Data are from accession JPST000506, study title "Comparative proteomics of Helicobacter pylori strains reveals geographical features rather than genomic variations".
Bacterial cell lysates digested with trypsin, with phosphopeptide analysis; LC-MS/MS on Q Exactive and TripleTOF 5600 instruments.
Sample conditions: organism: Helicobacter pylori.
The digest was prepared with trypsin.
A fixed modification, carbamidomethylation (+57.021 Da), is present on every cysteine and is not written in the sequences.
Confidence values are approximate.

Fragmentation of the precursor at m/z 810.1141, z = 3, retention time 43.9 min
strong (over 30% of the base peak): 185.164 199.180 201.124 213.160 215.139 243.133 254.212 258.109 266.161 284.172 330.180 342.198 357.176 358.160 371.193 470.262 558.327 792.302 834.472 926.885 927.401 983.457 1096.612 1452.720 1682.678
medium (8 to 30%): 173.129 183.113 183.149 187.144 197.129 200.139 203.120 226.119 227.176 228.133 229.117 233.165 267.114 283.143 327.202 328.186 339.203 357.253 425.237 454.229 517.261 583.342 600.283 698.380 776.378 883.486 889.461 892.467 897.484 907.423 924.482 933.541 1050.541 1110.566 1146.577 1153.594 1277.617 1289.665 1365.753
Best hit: LSFLPQIDLSAFYVYLSNPIK 90%
Molecular formula: C118H178N24O31; Calculated monoisotopic mass: 2427.3090 Da; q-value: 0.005; Observed mass: 2427.320 Da; Residues the ladder does not order: L1-S2, F3-P5, Q6-F12, Y15-N18, P19-K21
What each peak is: 357.253 [y3]; 834.472 [y7]; 933.541 [y8]; 1096.612 [y9]; 201.124 [b2]; 558.327 [b5]; 327.202 [y6-H2O++]; 183.113 [b2-H2O]; 330.180 [b3-H2O]; 897.484 [b8-NH3]; 173.129 [a2]